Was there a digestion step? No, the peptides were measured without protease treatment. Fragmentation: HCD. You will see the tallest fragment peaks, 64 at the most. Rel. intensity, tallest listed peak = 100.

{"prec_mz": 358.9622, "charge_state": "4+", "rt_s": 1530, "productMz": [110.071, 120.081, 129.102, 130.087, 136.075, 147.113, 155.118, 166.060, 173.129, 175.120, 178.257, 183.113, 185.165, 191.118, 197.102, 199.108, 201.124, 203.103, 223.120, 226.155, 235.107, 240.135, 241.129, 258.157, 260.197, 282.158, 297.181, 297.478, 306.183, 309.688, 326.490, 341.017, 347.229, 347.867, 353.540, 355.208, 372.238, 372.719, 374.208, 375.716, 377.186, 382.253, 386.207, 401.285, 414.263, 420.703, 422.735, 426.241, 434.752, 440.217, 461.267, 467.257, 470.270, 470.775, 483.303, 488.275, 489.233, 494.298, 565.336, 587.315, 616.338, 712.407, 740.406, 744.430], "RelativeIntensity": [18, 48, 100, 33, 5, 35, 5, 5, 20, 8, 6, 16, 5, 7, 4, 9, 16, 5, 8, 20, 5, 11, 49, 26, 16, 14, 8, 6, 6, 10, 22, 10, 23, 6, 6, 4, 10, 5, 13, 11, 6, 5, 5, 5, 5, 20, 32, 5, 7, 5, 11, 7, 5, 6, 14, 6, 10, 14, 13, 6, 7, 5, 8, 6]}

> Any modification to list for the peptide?
No, none.

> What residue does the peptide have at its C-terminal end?
That is lysine (K).

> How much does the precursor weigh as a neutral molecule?
A neutral mass of 1431.820 Da follows from (m/z − 1.00728) × 4.

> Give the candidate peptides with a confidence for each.
TRPKQEKAFSLK - 99%

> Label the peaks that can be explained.
immonium F 120.081, y1-H2O 129.102, y1-NH3 130.087, y1 147.113, internal-SL-CO 173.129, internal-SL-H2O 183.113, internal-SL 201.124, internal-PK 226.155, internal-FS 235.107, b2-NH3 241.129, b2 258.157, y2 260.197, b5-H2O^2 297.181, b5^2 306.183, y3 347.229, b3 355.208, internal-RPK 382.253, b7-NH3^2 426.241, b7^2 434.752, b8-H2O^2 461.267, y8-NH3^2 467.257, b8^2 470.270, b8^2 isotope 470.775, b4 483.303, y4 494.298, y5 565.336, b10^2 587.315, a6 712.407, b6 740.406

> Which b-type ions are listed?
b2, b3, b4, b5, b6, b7, b8 and b10.

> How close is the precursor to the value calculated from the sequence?
Expected m/z 358.9622; deviation -0.1 ppm.

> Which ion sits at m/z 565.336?
mz=565.336; ion=y5; description=the last 5 residues (AFSLK), charge 1+